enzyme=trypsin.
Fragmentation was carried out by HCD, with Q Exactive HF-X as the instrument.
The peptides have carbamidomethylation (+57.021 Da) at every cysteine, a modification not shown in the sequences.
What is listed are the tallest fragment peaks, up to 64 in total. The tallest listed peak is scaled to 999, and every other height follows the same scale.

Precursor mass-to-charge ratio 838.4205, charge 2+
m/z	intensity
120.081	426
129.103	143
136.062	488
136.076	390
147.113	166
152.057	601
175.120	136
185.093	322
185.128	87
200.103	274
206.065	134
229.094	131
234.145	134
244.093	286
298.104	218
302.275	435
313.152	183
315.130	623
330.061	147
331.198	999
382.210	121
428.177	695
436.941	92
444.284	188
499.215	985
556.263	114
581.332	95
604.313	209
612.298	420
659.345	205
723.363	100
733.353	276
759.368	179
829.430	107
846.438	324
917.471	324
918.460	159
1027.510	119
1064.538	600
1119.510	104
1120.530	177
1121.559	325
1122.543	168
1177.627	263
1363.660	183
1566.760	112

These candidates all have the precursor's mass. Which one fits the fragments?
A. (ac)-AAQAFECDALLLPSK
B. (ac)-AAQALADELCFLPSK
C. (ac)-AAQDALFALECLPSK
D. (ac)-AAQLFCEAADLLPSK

Candidate C. Matched b and y ions: 6 for A, 6 for B, 16 for C and 6 for D.

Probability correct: 99%
Identified fragments: 120.08 -> imm(F), 129.10 -> y(1)-18, 147.11 -> y(1), 185.09 -> b(2), 185.13 -> internal AL, 200.10 -> internal AQ, 234.15 -> y(2), 244.09 -> internal QD, 313.15 -> b(3), 315.13 -> internal AQD, 331.20 -> y(3), 428.18 -> b(4), 444.28 -> y(4), 499.22 -> b(5), 604.31 -> y(5), 612.30 -> b(6), 733.35 -> y(6), 759.37 -> b(7), 846.44 -> y(7), 917.47 -> y(8), 1064.54 -> y(9), 1177.63 -> y(10)